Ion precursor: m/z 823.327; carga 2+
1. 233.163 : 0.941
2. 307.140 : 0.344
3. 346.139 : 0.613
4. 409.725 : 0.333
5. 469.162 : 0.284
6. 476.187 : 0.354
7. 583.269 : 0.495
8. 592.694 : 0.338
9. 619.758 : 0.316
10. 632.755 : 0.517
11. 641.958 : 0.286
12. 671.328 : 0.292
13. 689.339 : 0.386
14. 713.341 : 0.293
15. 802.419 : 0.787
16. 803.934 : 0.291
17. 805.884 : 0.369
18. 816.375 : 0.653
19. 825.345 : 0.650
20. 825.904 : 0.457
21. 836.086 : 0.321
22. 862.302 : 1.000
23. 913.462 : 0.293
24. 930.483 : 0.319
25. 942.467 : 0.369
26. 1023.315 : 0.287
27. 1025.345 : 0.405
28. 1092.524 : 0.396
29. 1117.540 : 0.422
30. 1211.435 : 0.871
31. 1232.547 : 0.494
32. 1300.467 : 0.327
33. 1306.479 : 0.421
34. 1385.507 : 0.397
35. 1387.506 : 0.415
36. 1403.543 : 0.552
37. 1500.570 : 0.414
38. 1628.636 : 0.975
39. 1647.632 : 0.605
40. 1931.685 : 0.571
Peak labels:
| m/z | ion |
|---|---|
| 862.302 | y7 |
| 233.163 | a2 |
| 1211.435 | y10 |
| 1385.507 | y12 |
Proposed peptide: LFSSADYC[+57.0215]SLDC[+57.0215]SV with a sodium ion in place of a proton (+21.982 Da) (unlocalised)
Confidence in the match: low, 40%
Close rivals: anything else (low, 60%)
Observed mass: 1644.639 Da

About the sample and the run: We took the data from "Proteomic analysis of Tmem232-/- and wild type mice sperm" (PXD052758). The sample was prepared from Mus musculus. Conditions of this sample: material: sperm from caudal epididymis; time: 8 weeks old; multiplexed genotypes: Tmem232 knockout and wild type. Cleavage enzyme: trypsin. Mass spectrometer: timsTOF Pro. Charge deconvolution was applied to those fragments whose charge was readable.